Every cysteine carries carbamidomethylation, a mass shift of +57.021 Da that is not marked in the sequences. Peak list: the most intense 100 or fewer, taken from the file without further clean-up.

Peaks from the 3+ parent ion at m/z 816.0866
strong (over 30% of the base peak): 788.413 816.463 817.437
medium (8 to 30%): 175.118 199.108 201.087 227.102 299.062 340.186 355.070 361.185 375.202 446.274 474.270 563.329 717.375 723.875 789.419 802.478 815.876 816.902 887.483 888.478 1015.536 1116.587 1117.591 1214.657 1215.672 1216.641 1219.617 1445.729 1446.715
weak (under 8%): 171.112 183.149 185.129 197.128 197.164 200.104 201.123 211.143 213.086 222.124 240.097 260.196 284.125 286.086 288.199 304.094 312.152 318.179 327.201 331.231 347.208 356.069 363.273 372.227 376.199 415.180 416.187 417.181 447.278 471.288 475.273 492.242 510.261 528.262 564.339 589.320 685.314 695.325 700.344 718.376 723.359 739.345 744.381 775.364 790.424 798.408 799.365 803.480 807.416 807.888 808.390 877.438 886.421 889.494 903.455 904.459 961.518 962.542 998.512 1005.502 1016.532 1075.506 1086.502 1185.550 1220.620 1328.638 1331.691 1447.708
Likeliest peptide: GLFGVPELSTPEGFQVAQEEALK (confidence 99%)
Elemental formula: C111H172N26O36 | Explained intensity: 33% | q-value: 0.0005 | Precursor neutral mass: 2445.238 Da | Stretches of unproven order: G1-L2, P6-T10, P11-E12, G13-F14, L22-K23
Labelled peaks: 171.11 -> b2; 222.12 -> y4-NH3++; 260.20 -> y2; 284.13 -> int(PEG); 318.18 -> b3; 331.23 -> y3; 340.19 -> int(PEL); 347.21 -> a4; 375.20 -> b4; 415.18 -> int(STPE); 446.27 -> a5; 447.28 -> a5 isotope; 474.27 -> b5; 475.27 -> b5 isotope; 528.26 -> int(PELST); 589.32 -> y5; 700.34 -> y6-NH3; 717.38 -> y6; 718.38 -> y6 isotope; 723.36 -> y13++; 788.41 -> y7; 789.42 -> y7 isotope; 790.42 -> y7 2nd isotope; 887.48 -> y8; 998.51 -> y9-NH3; 1015.54 -> y9; 1016.53 -> y9 isotope; 1219.62 -> y11; 1220.62 -> y11 isotope; 1445.73 -> y13

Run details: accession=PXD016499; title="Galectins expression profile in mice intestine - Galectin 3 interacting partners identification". The biological source of the sample is Mus musculus. Conditions of this sample: strain: C57BL/6; material: jejunum enterocytes. For digestion, trypsin was used. Fragmented by HCD.